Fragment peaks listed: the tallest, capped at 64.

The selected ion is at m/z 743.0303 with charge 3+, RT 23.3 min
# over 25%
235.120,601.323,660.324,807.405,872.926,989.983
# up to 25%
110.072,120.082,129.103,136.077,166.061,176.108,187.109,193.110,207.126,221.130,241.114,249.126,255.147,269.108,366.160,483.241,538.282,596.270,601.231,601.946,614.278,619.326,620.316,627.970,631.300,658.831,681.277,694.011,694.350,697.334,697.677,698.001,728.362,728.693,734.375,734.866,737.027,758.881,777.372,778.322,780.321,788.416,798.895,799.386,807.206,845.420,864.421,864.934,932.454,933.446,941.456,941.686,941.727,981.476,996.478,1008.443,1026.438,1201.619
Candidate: FTPHMPEADLRSPESPYPR, very strong
PTMs: none; Precursor error: +7.3 ppm; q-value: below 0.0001; Source protein: Pyruvate carboxylase (C3Y92_12890, A0A4P6HN69); Observed mass: 2226.069 Da; Order not fixed by the main ion series: L10-R11, P13-E14, S15-R19
Annotated peaks: 110.072 [Imm-H], 120.082 [Imm-F], 136.077 [Imm-Y], 207.126 [internal PH-CO], 221.130 [a2], 235.120 [internal PH], 241.114 [internal HM-CO], 249.126 [b2], 255.147 [y2-NH3], 269.108 [internal HM], 366.160 [internal PHM], 483.241 [b4], 596.270 [b5-H2O], 601.323 [y10^2], 614.278 [b5], 619.326 [y5], 627.970 [y16^3], 658.831 [y11^2], 660.324 [y17^3], 694.011 [y18^3], 694.350 [y12^2], 737.027 [prec-H2O^3], 758.881 [y13^2], 798.895 [y14-NH3^2], 807.405 [y14^2], 845.420 [y7], 864.421 [y15-NH3^2], 872.926 [y15^2], 932.454 [y8], 941.456 [y16^2], 981.476 [y17-NH3^2], 989.983 [y17^2], 1008.443 [b9-H2O], 1026.438 [b9]

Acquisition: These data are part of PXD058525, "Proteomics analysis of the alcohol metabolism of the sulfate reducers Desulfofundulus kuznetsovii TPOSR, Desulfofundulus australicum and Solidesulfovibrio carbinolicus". The proteins underwent trypsin digestion. MS2 spectra: HCD, acquired on Orbitrap Exploris 480.